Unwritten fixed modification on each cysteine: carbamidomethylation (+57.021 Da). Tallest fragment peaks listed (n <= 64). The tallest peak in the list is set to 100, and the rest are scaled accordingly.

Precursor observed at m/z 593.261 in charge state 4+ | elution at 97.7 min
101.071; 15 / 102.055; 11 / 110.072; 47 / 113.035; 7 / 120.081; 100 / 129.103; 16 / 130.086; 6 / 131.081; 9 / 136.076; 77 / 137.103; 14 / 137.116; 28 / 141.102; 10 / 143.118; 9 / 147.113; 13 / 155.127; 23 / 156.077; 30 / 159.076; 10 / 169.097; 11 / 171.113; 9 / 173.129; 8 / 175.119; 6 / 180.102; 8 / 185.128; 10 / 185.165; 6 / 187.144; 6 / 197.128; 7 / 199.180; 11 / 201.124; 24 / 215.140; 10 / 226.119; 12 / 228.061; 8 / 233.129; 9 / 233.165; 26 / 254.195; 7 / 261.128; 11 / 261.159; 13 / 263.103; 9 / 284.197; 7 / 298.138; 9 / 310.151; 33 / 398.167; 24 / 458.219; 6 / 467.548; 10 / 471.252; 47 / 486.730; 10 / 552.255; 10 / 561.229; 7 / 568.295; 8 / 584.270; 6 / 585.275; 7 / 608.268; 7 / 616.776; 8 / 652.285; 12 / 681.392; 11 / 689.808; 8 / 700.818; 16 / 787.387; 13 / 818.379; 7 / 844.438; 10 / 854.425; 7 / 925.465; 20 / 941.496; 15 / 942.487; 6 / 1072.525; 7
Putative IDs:
1. FDYPQGDFPAEMGPPHHHPGH [0.99]
Mods: none; Molecular formula: C108H140N30O30S; Intensity explained: 49%; Bonds covered: 11 of 20; Protein: Calcium homeostasis endoplasmic reticulum protein (CHERP, Q8IWX8); Location: 571-591; Protein's organism: Homo sapiens; Order not fixed by the main ion series: F1-D2, Y3-F8, P15-H16, P19-G20
Ion assignments: 156.08 [y1]; 310.15 [y3]; 584.27 [y5]; 818.38 [y7]; 458.22 [y8++]; 486.73 [y9++]; 552.26 [y10++]; 616.78 [y11++]; 652.29 [y12++]; 700.82 [y13++]; 467.55 [y13+++]; 263.10 [b2]; 398.17 [a3]; 141.10 [int. PA-CO]; 169.10 [int. PA]; 226.12 [int. PQ]; 298.14 [int. PAE]; 101.07 [Imm-Q]; 102.06 [Imm-E]; 110.07 [Imm-H]; 120.08 [Imm-F]; 136.08 [Imm-Y]

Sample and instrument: Material from Homo sapiens was analysed. Sample conditions: material: formalin-fixed paraffin-embedded tumor tissue; clinical group: diffuse large B-cell lymphoma; mixed: patient tumor and super-SILAC cell line standard; extract: tryptic peptides, strong anion exchange fractionation. Fragmented by HCD.